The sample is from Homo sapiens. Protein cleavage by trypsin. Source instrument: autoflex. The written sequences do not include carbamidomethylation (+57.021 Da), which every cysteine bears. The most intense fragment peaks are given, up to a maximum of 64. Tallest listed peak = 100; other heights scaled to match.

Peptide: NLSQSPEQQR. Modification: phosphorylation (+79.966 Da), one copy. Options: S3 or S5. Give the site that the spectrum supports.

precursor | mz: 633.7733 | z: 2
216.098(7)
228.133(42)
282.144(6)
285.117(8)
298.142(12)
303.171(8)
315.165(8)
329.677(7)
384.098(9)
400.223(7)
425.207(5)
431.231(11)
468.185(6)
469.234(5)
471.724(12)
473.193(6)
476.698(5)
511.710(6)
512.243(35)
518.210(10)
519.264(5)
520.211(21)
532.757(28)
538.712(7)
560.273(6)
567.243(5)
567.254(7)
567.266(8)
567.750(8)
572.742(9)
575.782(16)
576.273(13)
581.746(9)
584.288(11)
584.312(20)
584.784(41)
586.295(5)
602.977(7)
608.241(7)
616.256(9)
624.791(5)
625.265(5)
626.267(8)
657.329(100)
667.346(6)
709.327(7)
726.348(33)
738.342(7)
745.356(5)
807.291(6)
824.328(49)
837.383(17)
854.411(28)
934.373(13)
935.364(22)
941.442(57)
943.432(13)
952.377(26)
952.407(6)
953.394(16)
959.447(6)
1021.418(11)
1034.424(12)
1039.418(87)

NLSQS[Phospho]PEQQR, modified at S5. With the modification on S5 there is a fit to b3 at 315.165, y6 at 824.328 and y7 at 952.377; with it on S3 there is not.

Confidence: 0.99
Peak labels: internal SQ (216.098); b2 (228.133); b3-NH3 (298.142); b3 (315.165); b4-H2O (425.207); y3 (431.231); y7-NH3++ (468.185); y7++ (476.698); b5-H3PO4 (512.243); y8++ (520.211); y4 (560.273); y9-H2O++ (567.750); precursor-H3PO4++ (584.784); precursor-NH3++ (625.265); y5 (657.329); y6-H3PO4 (726.348); b7-H3PO4 (738.342); y6-NH3 (807.291); y6 (824.328); y7-H3PO4 (854.411); y7-H2O (934.373); y7-NH3 (935.364); y8-H3PO4 (941.442); y7 (952.377); y8-H2O (1021.418); y8 (1039.418)